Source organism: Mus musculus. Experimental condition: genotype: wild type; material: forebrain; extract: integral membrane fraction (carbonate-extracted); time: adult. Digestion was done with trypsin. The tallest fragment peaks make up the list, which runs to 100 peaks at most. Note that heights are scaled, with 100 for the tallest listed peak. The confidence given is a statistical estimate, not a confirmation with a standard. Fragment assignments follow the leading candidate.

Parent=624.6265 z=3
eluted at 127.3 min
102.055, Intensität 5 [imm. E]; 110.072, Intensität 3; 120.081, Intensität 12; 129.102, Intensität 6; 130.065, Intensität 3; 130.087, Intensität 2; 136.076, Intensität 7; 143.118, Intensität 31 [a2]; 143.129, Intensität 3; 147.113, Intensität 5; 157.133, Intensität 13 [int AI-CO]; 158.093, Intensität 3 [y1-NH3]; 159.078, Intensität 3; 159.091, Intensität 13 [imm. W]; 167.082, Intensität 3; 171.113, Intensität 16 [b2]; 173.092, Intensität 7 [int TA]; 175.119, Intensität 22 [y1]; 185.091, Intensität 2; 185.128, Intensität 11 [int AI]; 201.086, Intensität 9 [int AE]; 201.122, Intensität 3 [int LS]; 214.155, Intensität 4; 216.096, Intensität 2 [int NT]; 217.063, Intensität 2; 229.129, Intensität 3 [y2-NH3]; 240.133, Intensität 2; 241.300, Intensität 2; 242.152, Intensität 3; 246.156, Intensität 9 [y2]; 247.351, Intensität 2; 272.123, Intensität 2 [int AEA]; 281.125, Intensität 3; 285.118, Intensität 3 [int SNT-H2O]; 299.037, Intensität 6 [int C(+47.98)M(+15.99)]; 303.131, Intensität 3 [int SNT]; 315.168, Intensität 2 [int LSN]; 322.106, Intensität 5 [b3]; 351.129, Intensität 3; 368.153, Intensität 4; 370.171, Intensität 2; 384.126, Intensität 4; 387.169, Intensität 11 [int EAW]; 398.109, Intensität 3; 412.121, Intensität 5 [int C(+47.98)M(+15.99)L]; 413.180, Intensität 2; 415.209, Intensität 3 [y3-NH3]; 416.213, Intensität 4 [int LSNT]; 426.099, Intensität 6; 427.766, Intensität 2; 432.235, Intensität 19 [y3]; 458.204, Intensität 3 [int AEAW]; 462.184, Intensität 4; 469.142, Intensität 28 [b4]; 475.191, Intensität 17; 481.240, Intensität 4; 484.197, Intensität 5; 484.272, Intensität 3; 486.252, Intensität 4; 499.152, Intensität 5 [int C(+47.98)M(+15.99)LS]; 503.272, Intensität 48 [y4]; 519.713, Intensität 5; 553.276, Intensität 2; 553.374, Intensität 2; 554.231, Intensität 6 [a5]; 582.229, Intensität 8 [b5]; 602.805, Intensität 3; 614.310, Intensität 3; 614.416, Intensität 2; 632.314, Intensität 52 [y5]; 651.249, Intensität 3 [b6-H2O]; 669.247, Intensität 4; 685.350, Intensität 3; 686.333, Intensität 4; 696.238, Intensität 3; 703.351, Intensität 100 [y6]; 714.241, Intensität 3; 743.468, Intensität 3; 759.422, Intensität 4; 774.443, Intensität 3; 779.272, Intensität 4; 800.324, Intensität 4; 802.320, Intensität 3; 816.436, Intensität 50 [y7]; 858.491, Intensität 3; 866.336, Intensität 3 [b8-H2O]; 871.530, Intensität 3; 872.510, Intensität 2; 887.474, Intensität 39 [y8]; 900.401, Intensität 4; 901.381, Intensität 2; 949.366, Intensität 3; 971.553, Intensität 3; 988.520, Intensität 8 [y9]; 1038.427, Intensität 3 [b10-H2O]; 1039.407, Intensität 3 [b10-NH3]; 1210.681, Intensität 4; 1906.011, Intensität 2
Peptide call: AVC(+47.98)M(+15.99)LSNTTAIAEAWAR [fairly confident, 90%]
Precursor mass error: +1.2 ppm
Share of listed intensity explained: 73%
Bond coverage: 13 of 16
Neutral mass: 1870.858 Da
Residues whose order the peaks leave open: A1-V2, S6-T8